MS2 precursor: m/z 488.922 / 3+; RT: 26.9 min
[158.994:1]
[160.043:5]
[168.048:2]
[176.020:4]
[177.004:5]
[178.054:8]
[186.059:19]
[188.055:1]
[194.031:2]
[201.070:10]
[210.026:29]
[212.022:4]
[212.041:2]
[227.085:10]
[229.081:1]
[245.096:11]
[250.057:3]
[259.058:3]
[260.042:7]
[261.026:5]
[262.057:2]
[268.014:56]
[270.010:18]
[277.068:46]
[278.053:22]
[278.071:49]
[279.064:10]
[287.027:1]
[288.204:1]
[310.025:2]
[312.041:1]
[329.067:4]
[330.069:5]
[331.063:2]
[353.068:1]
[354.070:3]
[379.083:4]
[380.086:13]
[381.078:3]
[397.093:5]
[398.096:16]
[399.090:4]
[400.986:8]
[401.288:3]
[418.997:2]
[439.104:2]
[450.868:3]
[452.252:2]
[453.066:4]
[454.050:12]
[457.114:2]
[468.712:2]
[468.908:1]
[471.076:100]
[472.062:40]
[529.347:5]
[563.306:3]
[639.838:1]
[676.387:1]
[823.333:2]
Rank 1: KEFEEC[+57.0215]IQIIR
ID confidence: high
Mods: carbamidomethylation on C6
Formula: C64H105N17O20S
Theoretical neutral mass: 1463.7443 Da
Explained intensity: 2%
Cleavages seen: 4 of 10
Residues the ladder does not order: K1-C6, I10-R11
Ion assignments:
y2 288.204
y3 401.288
b7^2 468.712
y4 529.347
b6 823.333

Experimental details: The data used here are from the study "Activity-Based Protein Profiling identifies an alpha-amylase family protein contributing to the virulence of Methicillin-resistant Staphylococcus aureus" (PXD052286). Organism: Staphylococcus aureus. The proteins were cleaved with trypsin. Which instrument and fragmentation? LTQ Orbitrap and CID.